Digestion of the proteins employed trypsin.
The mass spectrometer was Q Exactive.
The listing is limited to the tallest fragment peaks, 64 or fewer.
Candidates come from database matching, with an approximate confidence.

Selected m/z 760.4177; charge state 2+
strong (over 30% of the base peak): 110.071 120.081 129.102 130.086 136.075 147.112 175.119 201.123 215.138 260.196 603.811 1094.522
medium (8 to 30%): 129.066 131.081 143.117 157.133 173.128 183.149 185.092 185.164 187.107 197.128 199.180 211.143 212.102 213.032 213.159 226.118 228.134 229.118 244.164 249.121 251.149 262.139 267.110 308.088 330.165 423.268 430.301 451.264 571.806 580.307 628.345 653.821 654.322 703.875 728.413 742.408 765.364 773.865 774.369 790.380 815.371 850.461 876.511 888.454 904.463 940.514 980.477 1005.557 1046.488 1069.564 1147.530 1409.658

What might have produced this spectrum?
LSLHEYM(ox)SIGLLK (prob. 0.90)

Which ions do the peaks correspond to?
y(1): 147.11
y(2): 260.20
y(4): 430.30
y(8): 940.51
y(9): 1069.56
y(10)++: 603.81
y(12)++: 703.88
b(2): 201.12
b(4): 451.26
b(5): 580.31
y(1)-H2O: 129.10
y(1)-NH3: 130.09
y(8)-CH4SO: 876.51
y(9)-CH4SO: 1005.56
a(2): 173.13
a(4): 423.27
precursor-CH4SO++: 728.41
imm(H): 110.07
imm(Y): 136.08

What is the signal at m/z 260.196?
What appears at m/z 260.196 is y(2), namely the last 2 residues (LK), charge 1+.

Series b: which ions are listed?
b2, b4 and b5.

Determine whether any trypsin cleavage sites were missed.
It has none.

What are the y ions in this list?
y1, y2, y4, y8, y9, y10 and y12.